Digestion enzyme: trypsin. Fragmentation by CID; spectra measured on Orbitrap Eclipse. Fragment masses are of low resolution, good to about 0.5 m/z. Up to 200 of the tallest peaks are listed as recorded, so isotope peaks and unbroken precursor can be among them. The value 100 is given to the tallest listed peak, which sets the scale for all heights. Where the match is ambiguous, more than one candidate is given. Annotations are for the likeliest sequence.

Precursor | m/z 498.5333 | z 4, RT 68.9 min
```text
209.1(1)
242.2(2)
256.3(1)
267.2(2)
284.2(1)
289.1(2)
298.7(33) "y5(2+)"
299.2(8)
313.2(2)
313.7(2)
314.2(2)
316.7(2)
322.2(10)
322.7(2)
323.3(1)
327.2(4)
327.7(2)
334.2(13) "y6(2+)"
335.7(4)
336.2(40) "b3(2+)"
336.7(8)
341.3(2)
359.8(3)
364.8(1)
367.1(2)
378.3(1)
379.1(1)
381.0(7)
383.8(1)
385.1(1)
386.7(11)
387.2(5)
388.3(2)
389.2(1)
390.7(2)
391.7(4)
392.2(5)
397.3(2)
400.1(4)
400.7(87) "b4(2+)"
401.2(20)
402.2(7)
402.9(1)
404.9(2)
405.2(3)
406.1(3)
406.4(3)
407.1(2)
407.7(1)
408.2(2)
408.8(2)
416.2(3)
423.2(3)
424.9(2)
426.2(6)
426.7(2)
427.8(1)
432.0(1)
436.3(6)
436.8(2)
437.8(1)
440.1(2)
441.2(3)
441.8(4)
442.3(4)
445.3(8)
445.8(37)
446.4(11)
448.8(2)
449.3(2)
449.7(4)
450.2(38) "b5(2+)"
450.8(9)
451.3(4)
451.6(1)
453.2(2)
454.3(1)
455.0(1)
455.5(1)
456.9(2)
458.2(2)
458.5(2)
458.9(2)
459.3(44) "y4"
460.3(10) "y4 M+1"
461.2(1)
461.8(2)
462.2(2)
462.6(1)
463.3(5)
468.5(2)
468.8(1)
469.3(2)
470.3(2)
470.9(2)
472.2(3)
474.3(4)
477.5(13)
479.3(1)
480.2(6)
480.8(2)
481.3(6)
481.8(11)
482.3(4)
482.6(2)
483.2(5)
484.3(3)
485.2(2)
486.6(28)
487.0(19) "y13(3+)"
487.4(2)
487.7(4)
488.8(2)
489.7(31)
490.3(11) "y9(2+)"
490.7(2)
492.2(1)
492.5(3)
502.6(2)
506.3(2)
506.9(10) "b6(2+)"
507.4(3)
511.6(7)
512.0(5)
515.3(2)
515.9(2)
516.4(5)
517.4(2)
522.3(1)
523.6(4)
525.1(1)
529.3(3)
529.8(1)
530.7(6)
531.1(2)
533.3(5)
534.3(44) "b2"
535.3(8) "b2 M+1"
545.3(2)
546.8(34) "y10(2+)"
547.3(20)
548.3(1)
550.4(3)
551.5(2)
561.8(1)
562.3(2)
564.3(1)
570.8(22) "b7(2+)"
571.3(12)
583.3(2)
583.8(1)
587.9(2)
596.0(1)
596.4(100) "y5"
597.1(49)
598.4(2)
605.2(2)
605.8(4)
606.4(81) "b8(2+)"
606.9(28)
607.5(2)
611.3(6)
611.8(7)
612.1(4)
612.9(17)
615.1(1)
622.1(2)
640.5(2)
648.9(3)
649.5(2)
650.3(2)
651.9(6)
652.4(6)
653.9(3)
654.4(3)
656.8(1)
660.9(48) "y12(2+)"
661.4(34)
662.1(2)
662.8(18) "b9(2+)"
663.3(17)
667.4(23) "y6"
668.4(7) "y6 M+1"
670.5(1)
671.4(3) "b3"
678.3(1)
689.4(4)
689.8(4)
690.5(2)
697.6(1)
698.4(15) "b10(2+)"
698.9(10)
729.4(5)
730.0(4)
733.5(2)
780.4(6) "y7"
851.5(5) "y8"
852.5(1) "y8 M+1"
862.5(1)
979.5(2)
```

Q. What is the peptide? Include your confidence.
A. [TMTpro]-TQHEVLQALAHGLNR
Certainty: confident, 99%

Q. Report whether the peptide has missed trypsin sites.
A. The peptide contains none.

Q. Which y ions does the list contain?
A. y4, y5, y6, y7, y8, y9, y10, y12 and y13.

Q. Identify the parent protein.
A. Uncharacterized protein (KY5_7906c, A0A291QN50), residues 65 to 79.